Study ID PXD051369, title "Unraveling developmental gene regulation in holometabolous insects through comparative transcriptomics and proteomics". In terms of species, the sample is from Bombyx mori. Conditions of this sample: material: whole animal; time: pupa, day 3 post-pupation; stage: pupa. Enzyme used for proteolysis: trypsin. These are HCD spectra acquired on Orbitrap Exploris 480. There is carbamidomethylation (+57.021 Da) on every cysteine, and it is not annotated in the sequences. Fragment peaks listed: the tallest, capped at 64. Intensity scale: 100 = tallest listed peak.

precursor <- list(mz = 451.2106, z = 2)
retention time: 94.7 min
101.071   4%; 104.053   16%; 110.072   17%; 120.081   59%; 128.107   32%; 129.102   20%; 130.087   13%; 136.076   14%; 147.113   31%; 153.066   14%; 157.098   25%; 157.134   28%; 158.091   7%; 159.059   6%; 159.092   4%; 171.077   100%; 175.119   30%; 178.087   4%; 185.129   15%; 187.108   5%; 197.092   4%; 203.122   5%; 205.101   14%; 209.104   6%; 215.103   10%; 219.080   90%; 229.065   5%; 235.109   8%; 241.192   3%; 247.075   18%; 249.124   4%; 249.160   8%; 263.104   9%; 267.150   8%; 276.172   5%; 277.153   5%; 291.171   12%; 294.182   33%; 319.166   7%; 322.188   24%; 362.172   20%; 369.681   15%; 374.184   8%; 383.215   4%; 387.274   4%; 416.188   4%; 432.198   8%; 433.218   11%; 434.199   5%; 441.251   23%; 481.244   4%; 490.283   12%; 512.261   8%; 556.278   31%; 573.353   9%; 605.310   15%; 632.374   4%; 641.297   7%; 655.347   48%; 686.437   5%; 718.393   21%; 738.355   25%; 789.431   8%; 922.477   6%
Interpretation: DMVDFFK
Chance of being right: 99%
Modified residues: none
Formula: C42H60N8O12S
Calculated monoisotopic mass: 900.4051 Da
Precursor mass error: +1.7 ppm
Explained intensity: 41%
Backbone bonds with an ion: 5 of 6
Protein: Multiple inositol polyphosphate phosphatase 1 (A0A8R1WL63)
Neutral mass: 900.407 Da
Stretches of unproven order: D1-M2
Annotated peaks:
- 219.080: a2+
- 120.081: imm. F
- 655.347: y5+
- 294.182: y2+
- 556.278: y4+
- 147.113: y1+
- 441.251: y3+
- 129.102: y1-H2O+
- 362.172: int VDF
- 247.075: b2+
- 104.053: imm. M
- 130.087: y1-NH3+
- 229.065: b2-H2O+
- 276.172: y2-H2O+
- 277.153: y2-NH3+